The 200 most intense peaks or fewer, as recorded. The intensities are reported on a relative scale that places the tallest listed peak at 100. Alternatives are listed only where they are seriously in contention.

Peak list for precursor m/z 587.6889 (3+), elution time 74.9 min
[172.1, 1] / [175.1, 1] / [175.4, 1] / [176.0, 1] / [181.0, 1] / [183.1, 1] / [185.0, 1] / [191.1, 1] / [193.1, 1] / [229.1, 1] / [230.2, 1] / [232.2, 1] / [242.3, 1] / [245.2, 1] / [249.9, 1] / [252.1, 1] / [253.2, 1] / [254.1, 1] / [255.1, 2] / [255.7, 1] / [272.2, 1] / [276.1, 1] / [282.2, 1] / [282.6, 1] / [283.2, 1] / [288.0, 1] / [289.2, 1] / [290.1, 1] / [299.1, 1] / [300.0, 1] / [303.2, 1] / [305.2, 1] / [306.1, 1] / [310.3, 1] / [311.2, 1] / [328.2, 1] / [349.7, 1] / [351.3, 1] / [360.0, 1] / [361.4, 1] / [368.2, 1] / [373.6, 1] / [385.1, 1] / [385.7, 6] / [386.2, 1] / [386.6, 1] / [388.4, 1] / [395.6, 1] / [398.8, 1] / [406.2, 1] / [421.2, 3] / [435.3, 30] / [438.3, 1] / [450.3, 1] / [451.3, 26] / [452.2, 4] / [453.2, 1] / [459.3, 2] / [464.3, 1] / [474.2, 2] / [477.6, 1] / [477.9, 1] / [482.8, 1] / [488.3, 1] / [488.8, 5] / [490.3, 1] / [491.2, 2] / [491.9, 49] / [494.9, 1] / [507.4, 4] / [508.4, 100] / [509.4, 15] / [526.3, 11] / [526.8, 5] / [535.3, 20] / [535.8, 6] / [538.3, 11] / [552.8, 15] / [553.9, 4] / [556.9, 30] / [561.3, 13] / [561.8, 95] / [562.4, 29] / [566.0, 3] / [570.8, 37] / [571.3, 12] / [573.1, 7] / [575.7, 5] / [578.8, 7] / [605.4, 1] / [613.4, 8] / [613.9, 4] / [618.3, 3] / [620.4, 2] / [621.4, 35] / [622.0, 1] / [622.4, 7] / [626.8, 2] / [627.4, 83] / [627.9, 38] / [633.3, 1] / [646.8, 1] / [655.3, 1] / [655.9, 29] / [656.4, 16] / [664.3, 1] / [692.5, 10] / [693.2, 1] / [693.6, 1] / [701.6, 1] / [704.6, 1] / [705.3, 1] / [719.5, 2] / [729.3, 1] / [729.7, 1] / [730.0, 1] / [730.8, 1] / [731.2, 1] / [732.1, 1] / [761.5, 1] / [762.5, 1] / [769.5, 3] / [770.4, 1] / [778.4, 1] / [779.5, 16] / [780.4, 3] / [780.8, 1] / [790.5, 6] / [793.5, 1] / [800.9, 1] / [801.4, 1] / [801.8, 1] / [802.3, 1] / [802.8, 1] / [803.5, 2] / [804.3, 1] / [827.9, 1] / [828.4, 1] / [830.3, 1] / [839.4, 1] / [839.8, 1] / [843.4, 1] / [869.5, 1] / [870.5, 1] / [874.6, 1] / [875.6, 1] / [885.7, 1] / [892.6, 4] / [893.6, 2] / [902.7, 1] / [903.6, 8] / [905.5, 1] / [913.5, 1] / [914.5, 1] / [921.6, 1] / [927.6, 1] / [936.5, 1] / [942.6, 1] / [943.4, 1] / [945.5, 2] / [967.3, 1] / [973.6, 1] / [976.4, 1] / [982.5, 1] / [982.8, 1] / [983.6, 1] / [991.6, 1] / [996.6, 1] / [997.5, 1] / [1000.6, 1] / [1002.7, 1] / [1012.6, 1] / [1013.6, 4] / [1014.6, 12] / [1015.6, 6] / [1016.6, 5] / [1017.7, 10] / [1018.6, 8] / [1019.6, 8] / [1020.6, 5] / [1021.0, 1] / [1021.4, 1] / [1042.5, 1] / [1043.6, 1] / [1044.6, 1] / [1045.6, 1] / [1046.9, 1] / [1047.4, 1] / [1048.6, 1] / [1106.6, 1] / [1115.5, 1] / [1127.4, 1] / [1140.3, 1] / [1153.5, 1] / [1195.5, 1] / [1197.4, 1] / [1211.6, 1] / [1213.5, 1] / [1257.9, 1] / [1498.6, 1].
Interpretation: [+304.2071]-AAAHDVLSALGK[+304.2071]
Estimated confidence: 99%
Backbone bonds with an ion: 7 of 11
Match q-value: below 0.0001
What each peak is:
451.3: y1
508.4: y2
621.4: y3
692.5: y4
779.5: y5
892.6: y6
385.7: b5 2+
435.3: b6 2+
491.9: b7 2+
535.3: b8 2+
570.8: b9 2+
627.4: b10 2+
655.9: b11 2+
613.4: y9-H2O 2+
526.3: b8-H2O 2+
561.8: b9-H2O 2+
618.3: b10-H2O 2+
452.2: y1 iso1
509.4: y2 iso1
780.4: y5 iso1
893.6: y6 iso1

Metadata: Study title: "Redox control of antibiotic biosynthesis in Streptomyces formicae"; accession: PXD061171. Sampled organism(s): Streptomyces formicae. Sample conditions: material: whole-cell biomass; medium: SFM agar; time: 5 days growth. Protease used: trypsin. Recorded with CID fragmentation (instrument: Orbitrap Eclipse). Low-resolution MS/MS; allow 0.5 m/z on fragment masses.